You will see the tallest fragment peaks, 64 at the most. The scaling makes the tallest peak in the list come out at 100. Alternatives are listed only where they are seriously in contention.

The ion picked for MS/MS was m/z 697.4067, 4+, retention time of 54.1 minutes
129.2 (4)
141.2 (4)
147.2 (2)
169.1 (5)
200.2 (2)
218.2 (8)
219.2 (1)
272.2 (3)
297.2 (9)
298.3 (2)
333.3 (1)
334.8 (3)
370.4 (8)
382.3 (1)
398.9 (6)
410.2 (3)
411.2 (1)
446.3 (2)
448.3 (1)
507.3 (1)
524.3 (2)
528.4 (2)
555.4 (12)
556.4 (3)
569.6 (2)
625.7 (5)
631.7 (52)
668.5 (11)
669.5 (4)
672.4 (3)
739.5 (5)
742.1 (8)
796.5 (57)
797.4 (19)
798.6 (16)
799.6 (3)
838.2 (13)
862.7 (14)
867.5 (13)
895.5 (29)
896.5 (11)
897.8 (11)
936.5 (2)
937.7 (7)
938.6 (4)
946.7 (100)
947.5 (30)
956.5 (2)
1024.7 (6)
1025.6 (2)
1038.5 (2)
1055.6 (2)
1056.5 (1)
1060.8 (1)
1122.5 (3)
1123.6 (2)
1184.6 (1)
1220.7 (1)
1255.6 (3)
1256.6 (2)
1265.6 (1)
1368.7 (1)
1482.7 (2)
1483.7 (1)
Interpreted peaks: y(1) +K 147.2, y(2) +A 218.2, y(6) 672.4, y(9)^2 +VRK 528.4, y(11) +AE 1255.6, y(13)^2 +NI 742.1, y(15)^2 +QI 862.7, y(16)^2 +A 897.8, y(17)^2 +P 946.7, y(17)^3 631.7, y(19)^2 +GV 1024.7, b(5) 555.4, b(6) +I 668.5, b(6)^2 334.8, b(7) +A 739.5, b(7)^2 370.4, b(8) +G 796.5, b(8)^2 398.9, b(9) +V 895.5, y(1)-18 129.2, y(2)-18 200.2, y(17)-18^2 937.7, b(5) isotope 556.4, b(6) isotope 669.5, b(8) isotope 797.4, b(9) isotope 896.5, y(11) isotope 1256.6
Top hit: K(me3)VVADIAGVPAQINIAEVRKPELDAK
Conf.: 70%
Other candidates: anything else (prob. 30%)
Precursor neutral mass: 2785.598 Da

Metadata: Enzyme: trypsin. The instrument was Orbitrap Fusion, and the fragmentation method was HCD. Fragment tolerance: 0.5 m/z.